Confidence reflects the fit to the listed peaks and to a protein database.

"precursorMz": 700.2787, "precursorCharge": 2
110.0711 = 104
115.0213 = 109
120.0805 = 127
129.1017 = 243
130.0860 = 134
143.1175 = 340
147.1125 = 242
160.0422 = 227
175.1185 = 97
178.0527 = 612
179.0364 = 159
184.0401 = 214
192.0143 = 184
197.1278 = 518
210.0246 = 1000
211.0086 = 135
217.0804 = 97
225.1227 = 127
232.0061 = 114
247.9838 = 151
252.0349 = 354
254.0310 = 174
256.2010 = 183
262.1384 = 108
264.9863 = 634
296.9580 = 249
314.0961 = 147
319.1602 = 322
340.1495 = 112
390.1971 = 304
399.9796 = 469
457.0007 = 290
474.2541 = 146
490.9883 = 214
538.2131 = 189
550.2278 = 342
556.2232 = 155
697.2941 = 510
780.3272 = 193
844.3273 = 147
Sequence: (pyro)-QIDDTM(ox)FC(cam)AGDK [0.99]
Chemical formula: C57H86N14O23S2; Theoretical neutral mass: 1398.5432 Da; Error: -0.2 ppm; Organism: Homo sapiens; Measured neutral mass: 1398.543 Da; Order not fixed by the main ion series: Q1-I2, D4-T5
Peak labels: imm. F (120.0805), y1-H2O (129.1017), y1-NH3 (130.0860), y1 (147.1125), a2 (197.1278), b2 (225.1227), y2 (262.1384), y3 (319.1602), b3 (340.1495), y4 (390.1971), b5-H2O (538.2131), y5 (550.2278), b5 (556.2232), y6 (697.2941), y7-CH4SO (780.3272), y7 (844.3273)

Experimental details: The sample derives from Homo sapiens. Sample conditions: material: eccrine sweat; clinical group: healthy. The proteins were cleaved with trypsin. Mass spectrometer: Q Exactive Plus. Fragment peaks have been charge-reduced to 1+ wherever their charge could be determined.